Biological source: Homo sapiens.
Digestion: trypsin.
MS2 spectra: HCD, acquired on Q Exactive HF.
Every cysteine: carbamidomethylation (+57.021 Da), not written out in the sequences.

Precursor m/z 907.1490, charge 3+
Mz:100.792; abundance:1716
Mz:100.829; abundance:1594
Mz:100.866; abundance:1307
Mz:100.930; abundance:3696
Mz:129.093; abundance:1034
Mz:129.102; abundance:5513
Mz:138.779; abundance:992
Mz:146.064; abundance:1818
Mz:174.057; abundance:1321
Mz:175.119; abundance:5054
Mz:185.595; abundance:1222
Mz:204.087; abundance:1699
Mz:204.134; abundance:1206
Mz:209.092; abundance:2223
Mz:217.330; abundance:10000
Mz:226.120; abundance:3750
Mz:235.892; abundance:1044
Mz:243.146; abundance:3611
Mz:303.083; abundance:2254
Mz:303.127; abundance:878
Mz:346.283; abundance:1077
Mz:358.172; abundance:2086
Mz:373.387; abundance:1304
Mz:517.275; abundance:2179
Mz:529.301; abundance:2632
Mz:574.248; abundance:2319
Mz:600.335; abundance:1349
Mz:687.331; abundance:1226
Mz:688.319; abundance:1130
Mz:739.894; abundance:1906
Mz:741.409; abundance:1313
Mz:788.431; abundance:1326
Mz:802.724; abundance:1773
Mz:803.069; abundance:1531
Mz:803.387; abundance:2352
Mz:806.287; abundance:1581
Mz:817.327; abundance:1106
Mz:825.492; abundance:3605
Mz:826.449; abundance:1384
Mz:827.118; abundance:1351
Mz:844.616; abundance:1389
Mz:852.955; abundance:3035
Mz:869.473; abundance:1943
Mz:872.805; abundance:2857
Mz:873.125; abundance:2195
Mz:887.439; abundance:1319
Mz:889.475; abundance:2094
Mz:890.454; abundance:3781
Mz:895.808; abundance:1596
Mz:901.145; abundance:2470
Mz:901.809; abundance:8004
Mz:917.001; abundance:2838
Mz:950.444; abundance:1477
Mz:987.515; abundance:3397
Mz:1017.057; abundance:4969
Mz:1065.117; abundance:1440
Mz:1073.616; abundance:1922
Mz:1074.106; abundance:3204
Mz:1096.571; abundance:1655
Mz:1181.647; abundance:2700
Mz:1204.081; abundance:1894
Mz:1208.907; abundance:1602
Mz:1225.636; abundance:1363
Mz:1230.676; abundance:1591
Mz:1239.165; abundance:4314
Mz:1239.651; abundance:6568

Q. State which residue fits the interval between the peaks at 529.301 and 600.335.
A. gap=71.034; residue=alanine (A); residue mass=71.037

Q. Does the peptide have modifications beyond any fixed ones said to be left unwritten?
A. Nope.

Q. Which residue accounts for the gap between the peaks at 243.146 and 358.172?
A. Observed difference: 115.026. Matching residue: aspartate (D). Residue mass: 115.027.

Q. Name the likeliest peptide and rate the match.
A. NKDTDISIKPEGVREPDKPAPVEGK, probability 98%

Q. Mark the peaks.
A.
- y2, 204.134
- y5, 529.301
- y6, 600.335
- y8, 825.492
- y14²⁺, 739.894
- y16²⁺, 852.955
- y17²⁺, 917.001
- y19²⁺, 1017.057
- y20²⁺, 1073.616
- y22²⁺, 1181.647
- y23²⁺, 1239.165
- b2, 243.146
- b3, 358.172
- b5, 574.248
- b6, 687.331
- b8, 887.439
- b16²⁺, 890.454
- y1-H2O, 129.102
- b2-NH3, 226.120
- p-H2O³⁺, 901.145

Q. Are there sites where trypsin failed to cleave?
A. The sequence shows 2: after K2 and R14.